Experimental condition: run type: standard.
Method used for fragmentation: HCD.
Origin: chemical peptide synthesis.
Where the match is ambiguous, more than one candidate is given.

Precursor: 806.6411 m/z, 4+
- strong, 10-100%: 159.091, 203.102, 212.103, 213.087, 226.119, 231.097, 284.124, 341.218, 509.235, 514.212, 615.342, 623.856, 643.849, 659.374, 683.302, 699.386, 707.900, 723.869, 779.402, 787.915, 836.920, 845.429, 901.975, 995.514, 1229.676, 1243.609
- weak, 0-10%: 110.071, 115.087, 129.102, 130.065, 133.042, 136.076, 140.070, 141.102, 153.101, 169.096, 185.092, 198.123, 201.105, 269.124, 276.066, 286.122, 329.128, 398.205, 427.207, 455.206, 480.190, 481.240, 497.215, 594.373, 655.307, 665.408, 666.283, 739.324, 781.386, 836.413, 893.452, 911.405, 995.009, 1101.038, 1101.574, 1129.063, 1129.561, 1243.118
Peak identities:
y15^2	787.915
y14^2	707.900
y16^2	845.429
internal PDA	284.124
internal PQ	226.119
b2-H2O	213.087
y12^2	623.856
y17^2	901.975
immonium W	159.091
internal PDAPQ	509.235
y3	341.218
a2	203.102
internal PMGPNW	683.302
y18^2 M+1	995.514
y12-NH3^2	615.342
b2	231.097
y12-NH3	1229.676
internal PN	212.103
y15-NH3^2	779.402
y23^2 M+1	1243.609
y14-NH3^2	699.386
y16-NH3^2	836.920
y13^2	659.374
b5	514.212
y21^2 M+1	1129.561
y18^2	995.009
internal PS	185.092
internal C(+57.02)PA	329.128
internal PMGPN	497.215
internal DC(+57.02)	276.066
y5	594.373
internal AP-CO	141.102
b7	739.324
internal GPN	269.124
internal PQ-CO	198.123
y1-H2O	129.102
immonium C(cam)	133.042
internal PMG	286.122
y17-NH3^2	893.452
y6	665.408
y23^2	1243.118
internal AP	169.096
y21^2	1129.063
internal GPNW	455.206
y16-H2O^2	836.413
Rank 1: TEPDAPQPMGPNWLDC(+57.02)PAPSSGPRAPRPPK
Confidence: 0.90
Chemical formula: C140H215N41O43S2
Intensity explained: 84%
Backbone bonds with an ion: 14 of 29
Measured neutral mass: 3222.535 Da